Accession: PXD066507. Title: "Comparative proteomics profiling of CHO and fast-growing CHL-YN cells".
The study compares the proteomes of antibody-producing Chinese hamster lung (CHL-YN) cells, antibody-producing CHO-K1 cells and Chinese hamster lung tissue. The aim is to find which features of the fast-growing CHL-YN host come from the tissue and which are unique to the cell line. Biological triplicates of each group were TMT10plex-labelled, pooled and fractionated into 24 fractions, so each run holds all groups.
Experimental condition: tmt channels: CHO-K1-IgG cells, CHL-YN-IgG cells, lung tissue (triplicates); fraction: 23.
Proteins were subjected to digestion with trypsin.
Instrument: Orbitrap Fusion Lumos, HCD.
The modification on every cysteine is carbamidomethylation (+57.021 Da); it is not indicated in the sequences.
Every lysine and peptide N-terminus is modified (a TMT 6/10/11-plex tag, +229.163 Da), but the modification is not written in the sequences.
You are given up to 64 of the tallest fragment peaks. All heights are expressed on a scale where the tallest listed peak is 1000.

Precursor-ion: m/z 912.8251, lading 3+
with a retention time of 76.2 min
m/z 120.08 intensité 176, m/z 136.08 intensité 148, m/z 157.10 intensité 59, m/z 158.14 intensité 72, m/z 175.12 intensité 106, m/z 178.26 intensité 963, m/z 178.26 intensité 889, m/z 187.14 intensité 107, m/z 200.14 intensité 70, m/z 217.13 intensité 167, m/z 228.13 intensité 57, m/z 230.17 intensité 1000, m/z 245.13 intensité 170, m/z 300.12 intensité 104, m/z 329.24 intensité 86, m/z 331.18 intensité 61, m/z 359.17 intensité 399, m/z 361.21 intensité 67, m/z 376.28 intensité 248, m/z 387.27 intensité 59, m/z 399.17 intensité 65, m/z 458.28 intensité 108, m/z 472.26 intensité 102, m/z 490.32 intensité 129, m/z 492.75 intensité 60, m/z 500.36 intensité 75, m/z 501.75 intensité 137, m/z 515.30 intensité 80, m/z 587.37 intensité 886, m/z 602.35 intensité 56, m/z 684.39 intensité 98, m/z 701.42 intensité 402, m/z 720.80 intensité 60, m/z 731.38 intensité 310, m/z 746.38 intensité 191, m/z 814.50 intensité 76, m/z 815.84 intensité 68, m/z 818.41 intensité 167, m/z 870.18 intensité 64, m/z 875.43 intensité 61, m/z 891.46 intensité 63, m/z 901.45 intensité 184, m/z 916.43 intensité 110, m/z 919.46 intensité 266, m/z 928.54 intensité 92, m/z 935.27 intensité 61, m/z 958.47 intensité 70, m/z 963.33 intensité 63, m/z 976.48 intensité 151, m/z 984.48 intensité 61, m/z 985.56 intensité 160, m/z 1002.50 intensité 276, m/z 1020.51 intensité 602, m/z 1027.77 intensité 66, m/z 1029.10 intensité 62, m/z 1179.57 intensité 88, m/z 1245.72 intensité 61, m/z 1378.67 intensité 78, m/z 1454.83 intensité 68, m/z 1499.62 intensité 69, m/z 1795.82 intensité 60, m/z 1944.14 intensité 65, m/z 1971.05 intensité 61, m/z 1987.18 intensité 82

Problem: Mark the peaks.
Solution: imm. F (120.08) | int(NL-CO) (200.14) | int(PF-CO) (217.13) | int(NL) (228.13) | cleaved tag (230.17) | int(PF) (245.13) | b(1) (329.24) | int(PFN) (359.17) | y(1) (376.28) | b(2) (458.28) | int(PFNL) (472.26) | y(2) (490.32) | b(3) (515.30) | y(3) (587.37) | y(4)-NH3 (684.39) | y(4) (701.42) | b(5) (731.38) | y(5) (814.50) | b(6) (818.41) | a(7) (891.46) | b(7)-H2O (901.45) | b(7) (919.46) | y(6) (928.54) | y(7) (985.56) | b(8)-H2O (1002.50) | b(8) (1020.51) | y(9) (1245.72) | b(11) (1378.67)

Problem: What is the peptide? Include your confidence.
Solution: VEGSESTTPFNLFIGNLNPNK
Probability: 99%